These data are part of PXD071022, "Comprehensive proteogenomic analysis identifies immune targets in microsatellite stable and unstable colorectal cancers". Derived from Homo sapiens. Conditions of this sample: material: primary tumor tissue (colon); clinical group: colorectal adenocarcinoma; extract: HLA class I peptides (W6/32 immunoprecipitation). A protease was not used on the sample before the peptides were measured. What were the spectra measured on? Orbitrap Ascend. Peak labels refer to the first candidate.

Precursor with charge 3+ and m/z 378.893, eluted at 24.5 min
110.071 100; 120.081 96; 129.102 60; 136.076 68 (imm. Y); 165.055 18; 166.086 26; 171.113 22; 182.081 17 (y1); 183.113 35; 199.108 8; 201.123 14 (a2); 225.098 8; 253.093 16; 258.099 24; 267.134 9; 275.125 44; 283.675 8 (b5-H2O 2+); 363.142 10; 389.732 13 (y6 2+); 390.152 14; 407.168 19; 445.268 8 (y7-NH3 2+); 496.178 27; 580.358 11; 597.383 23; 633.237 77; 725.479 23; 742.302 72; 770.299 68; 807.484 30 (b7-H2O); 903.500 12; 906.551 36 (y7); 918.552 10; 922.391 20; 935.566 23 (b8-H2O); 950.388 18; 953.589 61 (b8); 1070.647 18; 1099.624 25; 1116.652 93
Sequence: EVKARLQKY
Chance of being right: 0.90
Modified residues: none
Calculated monoisotopic mass: 1133.6557 Da
Share of listed intensity explained: 22%
Protein: E3 ubiquitin-protein ligase CBL-B (CBLB, Q13191)
Protein positions: 268-276